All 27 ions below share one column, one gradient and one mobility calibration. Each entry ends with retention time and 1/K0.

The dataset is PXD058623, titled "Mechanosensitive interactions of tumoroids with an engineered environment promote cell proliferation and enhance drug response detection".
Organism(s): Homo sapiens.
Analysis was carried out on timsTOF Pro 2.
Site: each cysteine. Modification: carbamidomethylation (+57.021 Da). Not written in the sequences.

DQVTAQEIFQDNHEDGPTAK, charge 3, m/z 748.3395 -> 1/K0 0.896, RT 23.5 min
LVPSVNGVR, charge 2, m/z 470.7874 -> 1/K0 0.786, RT 16.9 min
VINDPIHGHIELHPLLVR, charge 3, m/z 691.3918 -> 1/K0 0.919, RT 29.6 min
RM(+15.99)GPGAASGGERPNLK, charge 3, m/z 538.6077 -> 1/K0 0.836, RT 7.1 min
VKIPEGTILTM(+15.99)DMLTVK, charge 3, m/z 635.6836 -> 1/K0 0.822, RT 34.2 min
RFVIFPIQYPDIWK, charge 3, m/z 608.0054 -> 1/K0 0.846, RT 41.6 min
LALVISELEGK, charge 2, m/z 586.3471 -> 1/K0 0.886, RT 35.3 min
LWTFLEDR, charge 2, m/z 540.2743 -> 1/K0 0.838, RT 35.8 min
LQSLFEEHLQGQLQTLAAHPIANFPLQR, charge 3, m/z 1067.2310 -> 1/K0 1.217, RT 39.2 min
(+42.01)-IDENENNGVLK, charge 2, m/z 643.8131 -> 1/K0 0.893, RT 11.1 min
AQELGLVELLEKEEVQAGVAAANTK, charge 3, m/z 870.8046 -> 1/K0 1.105, RT 40.8 min
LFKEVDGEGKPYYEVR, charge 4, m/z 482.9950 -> 1/K0 0.808, RT 19.5 min
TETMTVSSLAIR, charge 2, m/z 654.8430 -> 1/K0 0.934, RT 27.7 min
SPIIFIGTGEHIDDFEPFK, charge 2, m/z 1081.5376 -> 1/K0 1.238, RT 38.7 min
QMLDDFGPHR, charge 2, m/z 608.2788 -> 1/K0 0.883, RT 20.1 min
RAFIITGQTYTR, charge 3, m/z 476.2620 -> 1/K0 0.767, RT 20.0 min
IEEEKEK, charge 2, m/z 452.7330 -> 1/K0 0.756, RT 10.1 min
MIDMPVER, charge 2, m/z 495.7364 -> 1/K0 0.826, RT 21.5 min
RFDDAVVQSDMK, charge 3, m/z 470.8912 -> 1/K0 0.767, RT 16.7 min
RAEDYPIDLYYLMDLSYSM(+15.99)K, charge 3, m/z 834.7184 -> 1/K0 1.018, RT 41.9 min
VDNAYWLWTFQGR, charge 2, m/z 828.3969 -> 1/K0 1.024, RT 40.0 min
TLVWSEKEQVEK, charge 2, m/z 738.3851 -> 1/K0 0.982, RT 17.3 min
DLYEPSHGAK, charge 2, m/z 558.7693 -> 1/K0 0.855, RT 9.6 min
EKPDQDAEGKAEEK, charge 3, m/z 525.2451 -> 1/K0 0.769, RT 5.2 min
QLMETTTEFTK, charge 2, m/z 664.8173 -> 1/K0 0.916, RT 21.7 min
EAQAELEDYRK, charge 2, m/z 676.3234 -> 1/K0 0.940, RT 11.3 min
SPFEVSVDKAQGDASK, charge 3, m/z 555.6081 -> 1/K0 0.812, RT 17.4 min